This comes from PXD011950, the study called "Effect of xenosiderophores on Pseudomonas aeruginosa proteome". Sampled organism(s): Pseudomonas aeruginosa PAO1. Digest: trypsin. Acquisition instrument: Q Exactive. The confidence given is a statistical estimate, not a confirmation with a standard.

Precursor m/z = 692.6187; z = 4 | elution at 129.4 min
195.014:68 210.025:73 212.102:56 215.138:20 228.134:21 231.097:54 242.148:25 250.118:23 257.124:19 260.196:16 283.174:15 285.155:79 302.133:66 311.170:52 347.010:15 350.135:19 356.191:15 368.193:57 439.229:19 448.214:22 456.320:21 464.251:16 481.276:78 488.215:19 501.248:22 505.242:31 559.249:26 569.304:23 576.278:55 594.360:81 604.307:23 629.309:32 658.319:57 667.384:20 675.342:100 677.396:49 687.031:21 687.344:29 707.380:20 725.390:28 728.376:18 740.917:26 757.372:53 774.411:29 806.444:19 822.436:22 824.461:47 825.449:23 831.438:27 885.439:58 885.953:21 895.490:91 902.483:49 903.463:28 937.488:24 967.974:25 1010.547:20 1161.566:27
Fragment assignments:
* 1010.55 = y(10)
* 285.16 = b(3)
* 448.21 = b(4)
* 505.24 = b(5)
* 576.28 = b(6)
* 675.34 = b(7)
* 774.41 = b(8)
* 831.44 = b(9)
* 902.48 = b(10)
* 1161.57 = b(13)
* 895.49 = y(9)-H2O
* 488.22 = b(5)-NH3
* 559.25 = b(6)-NH3
* 658.32 = b(7)-NH3
* 885.44 = b(10)-NH3
* 228.13 = internal GAV
* 242.15 = internal GAL
* 257.12 = internal QAG
* 302.13 = internal TEA
* 311.17 = internal VPN
* 356.19 = internal QAGV
* 368.19 = internal GVPN
* 481.28 = internal PNVGL
* 594.36 = internal PNVGLI
Top candidate: AVNYGAVVGAMGALQQAGVPNVGLITEAP (prob. 90%)
Formula: C122H199N33O38S
Precursor mass error: +3.0 ppm
Explained intensity: 53%
Cleavages seen: 10 of 28
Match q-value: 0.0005
Taxon: Pseudomonas aeruginosa
Precursor neutral mass: 2766.446 Da